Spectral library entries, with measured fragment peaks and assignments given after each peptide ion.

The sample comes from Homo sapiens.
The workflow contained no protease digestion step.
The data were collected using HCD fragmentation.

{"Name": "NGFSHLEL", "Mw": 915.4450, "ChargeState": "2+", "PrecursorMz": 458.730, "peak_mz": [110.071, 120.081, 127.050, 129.102, 132.102, 133.086, 144.077, 171.113, 172.072, 173.129, 178.260, 183.150, 185.165, 187.145, 197.129, 199.108, 213.159, 215.082, 215.139, 225.099, 240.135, 243.134, 245.185, 251.151, 257.091, 260.198, 274.117, 285.088, 312.194, 319.141, 338.183, 354.156, 372.166, 376.155, 407.759, 429.189, 467.230, 485.252, 508.196, 509.181, 511.288, 514.280, 526.203, 542.274, 580.249, 591.328, 598.321, 603.371, 604.374, 614.295, 622.267, 639.284, 671.319, 681.300, 704.419, 709.290, 716.384, 717.451, 726.319, 745.397, 751.305, 768.329, 802.404, 812.395], "height": [34, 66, 19, 44, 100, 12, 31, 21, 50, 29, 16, 20, 16, 21, 23, 15, 12, 18, 52, 58, 23, 65, 18, 20, 29, 16, 18, 16, 12, 17, 49, 12, 21, 15, 29, 17, 36, 13, 12, 31, 19, 13, 34, 27, 12, 17, 52, 16, 21, 12, 21, 21, 27, 13, 34, 22, 18, 14, 21, 18, 27, 22, 26, 19], "annotation": ["immonium H", "immonium F", "", "", "y1", "", "a2", "", "b2", "", "", "", "", "", "", "", "", "", "", "", "", "y2-H2O", "", "", "", "", "", "", "", "b3", "int SHL", "int FSH-H2O", "int FSH", "", "", "int GFSH", "", "int FSHL", "", "", "y4", "", "b5-NH3", "", "", "", "y5", "", "", "", "", "b6-NH3", "", "", "", "", "", "", "", "", "", "b7-NH3", "y7", ""]}
Certainty: very strong

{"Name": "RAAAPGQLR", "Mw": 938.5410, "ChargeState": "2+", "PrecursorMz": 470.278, "peak_mz": [110.071, 110.700, 112.086, 119.866, 129.102, 132.706, 136.248, 140.959, 141.102, 147.113, 158.092, 169.098, 175.119, 178.268, 194.137, 200.533, 202.192, 208.108, 255.677, 270.920, 271.179, 321.665, 344.949, 351.175, 370.219, 391.942, 406.573, 406.908, 412.739, 413.984, 414.256, 434.871, 440.752, 460.734, 461.768, 468.222, 488.836, 524.293, 544.319, 545.260, 553.308, 587.305, 623.341, 642.315, 652.350, 653.364, 712.407, 713.352, 737.442, 765.431, 783.444, 784.657, 844.179, 849.503, 880.500, 881.489], "height": [40, 4, 3, 4, 36, 4, 4, 16, 11, 13, 10, 15, 51, 25, 5, 7, 9, 41, 9, 12, 10, 69, 8, 9, 20, 9, 18, 13, 9, 11, 9, 37, 15, 92, 100, 9, 11, 13, 28, 52, 13, 10, 10, 40, 21, 9, 22, 45, 23, 20, 31, 10, 9, 9, 16, 14], "annotation": ["", "", "immonium R-NH3", "", "", "", "", "", "", "", "y1-NH3", "", "y1", "", "", "", "", "", "", "", "y2-NH3", "", "", "", "b4", "", "", "", "", "", "", "", "", "", "precursor-NH3^2+", "", "", "b6", "", "", "y5-NH3", "", "", "", "b7", "", "y7", "", "a8", "b8", "y8", "", "", "", "", ""]}
Certainty: very strong

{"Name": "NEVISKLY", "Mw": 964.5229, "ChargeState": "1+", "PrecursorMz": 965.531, "peak_mz": [129.103, 178.255, 178.274, 185.165, 197.165, 198.124, 201.124, 213.160, 216.099, 216.134, 226.082, 227.067, 242.186, 244.063, 244.093, 244.123, 269.420, 276.632, 277.725, 280.197, 292.851, 295.165, 298.136, 300.192, 311.209, 315.166, 325.149, 326.134, 329.219, 331.124, 336.364, 342.200, 343.161, 357.176, 385.169, 397.087, 423.260, 424.290, 430.190, 439.220, 442.303, 456.246, 486.765, 492.273, 510.293, 523.364, 525.269, 526.248, 541.366, 543.275, 623.381, 671.369, 704.158, 756.460, 766.447, 767.427, 770.957, 784.456, 880.325, 947.531, 962.829], "height": [23, 5, 3, 2, 2, 3, 2, 2, 7, 27, 5, 2, 2, 2, 61, 2, 1, 1, 1, 2, 2, 3, 2, 2, 7, 8, 3, 4, 18, 2, 1, 1, 100, 2, 2, 2, 11, 4, 2, 2, 6, 17, 2, 2, 14, 3, 2, 2, 2, 6, 4, 4, 2, 3, 15, 4, 1, 24, 2, 2, 1], "annotation": ["", "", "", "int VI-CO", "", "int SK-H2O", "int IS", "int VI", "a2", "int SK", "", "", "int KL", "", "b2", "", "", "", "", "", "", "y2", "", "int VIS", "int ISK-H2O", "a3", "", "", "int ISK", "", "", "int EVI", "b3", "", "", "", "y3", "", "", "b4-NH3", "int ISKL", "b4", "", "", "y4", "", "b5-H2O", "b5-NH3", "", "b5", "y5", "b6", "", "a7", "b7-H2O", "b7-NH3", "", "b7", "", "", ""]}
Certainty: very strong

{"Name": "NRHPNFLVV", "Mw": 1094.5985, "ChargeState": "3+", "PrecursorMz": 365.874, "peak_mz": [110.071, 118.086, 120.081, 129.103, 132.102, 136.075, 146.559, 166.085, 167.081, 170.058, 175.119, 178.262, 184.109, 212.103, 217.154, 221.104, 234.123, 237.133, 249.098, 253.166, 254.125, 266.151, 270.194, 271.152, 281.153, 287.645, 296.159, 301.642, 310.157, 314.149, 318.665, 331.177, 347.217, 348.182, 359.172, 361.180, 369.693, 373.173, 375.177, 380.217, 383.691, 390.206, 391.183, 408.211, 417.721, 419.236, 426.237, 440.233, 440.741, 474.811, 522.299, 602.279, 619.306, 630.725, 646.356, 680.407, 698.436, 730.124, 738.382, 766.374, 851.462, 879.460, 943.298, 1012.850], "height": [5, 28, 26, 3, 2, 2, 2, 2, 2, 1, 2, 4, 3, 11, 2, 3, 2, 4, 3, 2, 2, 2, 2, 7, 2, 9, 23, 3, 100, 2, 2, 3, 3, 2, 7, 11, 41, 2, 3, 3, 40, 1, 2, 33, 2, 2, 3, 3, 2, 2, 2, 2, 18, 2, 2, 2, 2, 2, 14, 18, 7, 4, 2, 2], "annotation": ["immonium H", "y1", "immonium F", "", "", "", "", "", "", "", "", "", "int PN-CO", "int PN", "y2", "", "", "", "", "", "b2-NH3", "", "", "b2", "", "", "", "b5-NH3^2+", "b5^2+", "", "", "", "", "", "int PNF", "", "", "", "b6-NH3^2+", "a3", "b6^2+", "", "b3-NH3", "b3", "", "", "", "b7^2+", "", "", "", "b5-NH3", "b5", "", "", "", "", "", "a6", "b6", "a7", "b7", "", ""]}
Certainty: very strong

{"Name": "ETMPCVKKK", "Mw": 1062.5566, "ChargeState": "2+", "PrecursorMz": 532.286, "peak_mz": [129.103, 130.085, 140.070, 140.959, 147.113, 158.081, 178.262, 180.216, 185.092, 195.076, 201.069, 203.102, 205.100, 213.087, 223.156, 228.171, 231.098, 251.151, 257.197, 261.490, 268.597, 272.142, 275.208, 300.102, 300.138, 326.117, 342.716, 344.126, 351.720, 403.301, 417.240, 428.232, 466.465, 467.754, 468.849, 476.264, 502.374, 505.267, 514.276, 514.858, 523.280, 550.845, 556.328, 574.340, 605.378, 684.429, 685.415, 687.367, 702.291, 702.433, 725.784, 813.422, 833.479, 835.333, 863.429, 899.445, 913.058, 915.316, 917.451, 918.494, 934.528, 942.268, 958.732, 1015.468], "height": [12, 2, 5, 6, 9, 3, 7, 2, 9, 7, 5, 10, 3, 31, 5, 3, 20, 4, 6, 2, 2, 2, 7, 3, 8, 4, 7, 12, 27, 5, 13, 10, 2, 3, 3, 2, 3, 3, 10, 3, 45, 3, 8, 4, 7, 5, 3, 3, 4, 100, 2, 11, 20, 2, 2, 2, 2, 2, 6, 2, 3, 2, 2, 2], "annotation": ["y1-H2O", "y1-NH3", "", "", "y1", "", "", "", "", "", "int PC", "a2", "", "b2-H2O", "", "int VK", "b2", "", "y2-H2O", "", "", "", "y2", "", "int PCV", "", "", "b3-H2O", "y6^2+", "y3", "y7^2+", "int PCVK", "", "", "", "", "y4", "", "", "", "precursor-H2O^2+", "", "int PCVKK", "", "y5", "", "y6-NH3", "", "", "y6", "", "", "y7", "", "", "b8-H2O", "", "", "b8", "", "y8", "", "", ""]}
Certainty: very strong